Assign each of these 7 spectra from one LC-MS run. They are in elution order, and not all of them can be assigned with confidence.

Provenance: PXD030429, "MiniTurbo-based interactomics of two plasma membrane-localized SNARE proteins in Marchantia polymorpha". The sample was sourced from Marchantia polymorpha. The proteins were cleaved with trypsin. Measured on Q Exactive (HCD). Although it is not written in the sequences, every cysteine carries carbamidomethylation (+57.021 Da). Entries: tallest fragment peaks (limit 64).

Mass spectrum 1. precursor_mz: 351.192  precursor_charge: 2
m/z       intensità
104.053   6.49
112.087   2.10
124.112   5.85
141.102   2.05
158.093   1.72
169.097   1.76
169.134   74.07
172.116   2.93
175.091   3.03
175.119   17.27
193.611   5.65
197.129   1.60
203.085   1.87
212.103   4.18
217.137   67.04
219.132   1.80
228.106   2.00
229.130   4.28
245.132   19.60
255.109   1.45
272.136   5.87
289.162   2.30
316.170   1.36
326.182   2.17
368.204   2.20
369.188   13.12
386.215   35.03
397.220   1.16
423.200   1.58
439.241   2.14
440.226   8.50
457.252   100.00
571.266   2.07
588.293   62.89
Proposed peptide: unassigned

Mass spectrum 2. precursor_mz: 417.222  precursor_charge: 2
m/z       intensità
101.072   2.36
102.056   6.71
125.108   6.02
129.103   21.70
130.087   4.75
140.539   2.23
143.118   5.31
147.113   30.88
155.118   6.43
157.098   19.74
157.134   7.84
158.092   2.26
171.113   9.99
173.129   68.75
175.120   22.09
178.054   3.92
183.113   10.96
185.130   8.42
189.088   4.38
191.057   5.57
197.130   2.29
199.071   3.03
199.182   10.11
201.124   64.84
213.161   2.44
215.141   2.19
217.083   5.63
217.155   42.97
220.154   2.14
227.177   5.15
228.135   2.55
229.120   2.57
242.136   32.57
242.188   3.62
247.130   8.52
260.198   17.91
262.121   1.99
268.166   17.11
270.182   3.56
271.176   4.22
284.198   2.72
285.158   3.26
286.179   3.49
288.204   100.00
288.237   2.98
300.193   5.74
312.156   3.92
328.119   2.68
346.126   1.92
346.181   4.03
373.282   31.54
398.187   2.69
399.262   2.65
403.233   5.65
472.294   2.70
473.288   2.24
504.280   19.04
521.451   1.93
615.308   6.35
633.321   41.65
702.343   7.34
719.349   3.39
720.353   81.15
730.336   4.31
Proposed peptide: LSETDIR
ID confidence: good
Calculated mass: 832.4290 Da
Bond coverage: 6 of 6
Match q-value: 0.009
What each peak is:
102.056 immonium E
158.092 y1-17
173.129 a2
175.120 y1
183.113 b2-18
189.088 int SE-28
199.071 int SE-18
201.124 b2
217.083 int SE
229.120 int DI
271.176 y2-17
288.204 y2
312.156 b3-18
346.126 int ETD
403.233 y3
504.280 y4
615.308 y5-18
633.321 y5
702.343 y6-18
720.353 y6

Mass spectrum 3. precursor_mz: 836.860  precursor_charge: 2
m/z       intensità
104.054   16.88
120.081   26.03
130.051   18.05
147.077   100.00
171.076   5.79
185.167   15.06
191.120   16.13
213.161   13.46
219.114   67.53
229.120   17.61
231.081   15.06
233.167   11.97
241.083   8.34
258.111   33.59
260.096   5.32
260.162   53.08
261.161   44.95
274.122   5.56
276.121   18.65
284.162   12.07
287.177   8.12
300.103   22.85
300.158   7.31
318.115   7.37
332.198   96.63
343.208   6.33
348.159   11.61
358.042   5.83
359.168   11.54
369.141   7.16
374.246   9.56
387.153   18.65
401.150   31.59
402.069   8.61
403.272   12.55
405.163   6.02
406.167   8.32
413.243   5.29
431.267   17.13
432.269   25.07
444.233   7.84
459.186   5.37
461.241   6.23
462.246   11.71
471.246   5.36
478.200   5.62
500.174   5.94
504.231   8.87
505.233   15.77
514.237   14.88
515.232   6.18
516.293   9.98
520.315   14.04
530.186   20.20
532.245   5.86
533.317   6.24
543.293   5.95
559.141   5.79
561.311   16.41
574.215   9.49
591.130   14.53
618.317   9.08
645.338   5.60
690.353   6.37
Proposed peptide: not identified

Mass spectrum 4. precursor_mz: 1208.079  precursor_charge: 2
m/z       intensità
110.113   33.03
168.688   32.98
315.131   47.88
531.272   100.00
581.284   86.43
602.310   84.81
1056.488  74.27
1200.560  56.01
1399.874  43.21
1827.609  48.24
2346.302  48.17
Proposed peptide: GQEVANSVTVTEGSPDLEAPVCR
ID confidence: tentative
What each peak is:
315.131 b3
531.272 y4
602.310 y5
1200.560 y11

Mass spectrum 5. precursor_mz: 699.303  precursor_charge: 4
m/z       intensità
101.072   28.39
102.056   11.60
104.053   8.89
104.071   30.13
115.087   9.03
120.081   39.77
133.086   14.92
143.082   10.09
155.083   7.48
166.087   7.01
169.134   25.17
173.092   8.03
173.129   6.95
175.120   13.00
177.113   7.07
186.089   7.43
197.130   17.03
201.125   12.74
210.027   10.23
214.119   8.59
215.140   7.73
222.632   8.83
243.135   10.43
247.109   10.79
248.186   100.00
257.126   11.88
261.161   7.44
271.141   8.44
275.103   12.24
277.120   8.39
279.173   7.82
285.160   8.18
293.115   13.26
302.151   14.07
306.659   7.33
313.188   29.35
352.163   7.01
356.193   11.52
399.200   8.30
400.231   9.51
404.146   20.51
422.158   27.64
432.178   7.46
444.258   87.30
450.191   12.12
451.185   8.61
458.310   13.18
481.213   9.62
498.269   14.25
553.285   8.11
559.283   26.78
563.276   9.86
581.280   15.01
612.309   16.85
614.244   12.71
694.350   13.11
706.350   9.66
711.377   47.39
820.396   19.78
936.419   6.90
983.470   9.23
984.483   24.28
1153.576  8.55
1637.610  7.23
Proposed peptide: unassigned

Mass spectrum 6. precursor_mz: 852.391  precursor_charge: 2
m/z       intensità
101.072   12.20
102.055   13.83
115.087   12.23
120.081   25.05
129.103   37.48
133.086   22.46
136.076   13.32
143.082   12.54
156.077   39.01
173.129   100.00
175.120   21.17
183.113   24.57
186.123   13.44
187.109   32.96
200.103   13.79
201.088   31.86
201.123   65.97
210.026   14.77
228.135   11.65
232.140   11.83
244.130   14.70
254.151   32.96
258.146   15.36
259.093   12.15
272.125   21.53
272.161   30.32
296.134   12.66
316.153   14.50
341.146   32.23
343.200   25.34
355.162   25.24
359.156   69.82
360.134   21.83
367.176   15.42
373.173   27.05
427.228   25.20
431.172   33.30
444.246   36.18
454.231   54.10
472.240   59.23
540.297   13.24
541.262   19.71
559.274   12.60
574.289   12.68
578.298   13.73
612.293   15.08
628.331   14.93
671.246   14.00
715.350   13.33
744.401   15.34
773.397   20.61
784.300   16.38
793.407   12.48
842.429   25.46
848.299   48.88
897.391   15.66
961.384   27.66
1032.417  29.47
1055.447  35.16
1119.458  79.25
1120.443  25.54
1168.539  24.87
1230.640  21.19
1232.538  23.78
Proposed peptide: VTAAEDVESEESGPAGR
ID confidence: tentative
What each peak is:
102.055 immonium E
173.129 a2
175.120 y1
183.113 b2-18
201.123 b2
232.140 y2
244.130 int TAA
254.151 b3-18
272.125 int AAE
272.161 b3
316.153 int VES
343.200 b4
373.173 int TAAE
444.246 a5
454.231 b5-18
472.240 b5
1232.538 y12

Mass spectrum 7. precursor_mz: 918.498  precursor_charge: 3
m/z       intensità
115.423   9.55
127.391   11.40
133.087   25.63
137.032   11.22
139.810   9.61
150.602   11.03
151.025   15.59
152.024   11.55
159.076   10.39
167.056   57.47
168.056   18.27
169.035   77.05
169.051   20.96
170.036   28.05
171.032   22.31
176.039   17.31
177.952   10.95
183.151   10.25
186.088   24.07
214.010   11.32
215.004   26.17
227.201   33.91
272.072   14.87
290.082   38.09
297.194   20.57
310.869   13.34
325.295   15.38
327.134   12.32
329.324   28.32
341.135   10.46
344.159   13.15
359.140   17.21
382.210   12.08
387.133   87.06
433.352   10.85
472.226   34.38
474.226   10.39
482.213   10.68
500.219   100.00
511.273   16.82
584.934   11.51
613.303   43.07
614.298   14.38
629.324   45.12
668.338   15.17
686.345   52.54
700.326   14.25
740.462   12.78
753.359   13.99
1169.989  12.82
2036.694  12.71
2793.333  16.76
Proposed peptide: no reliable match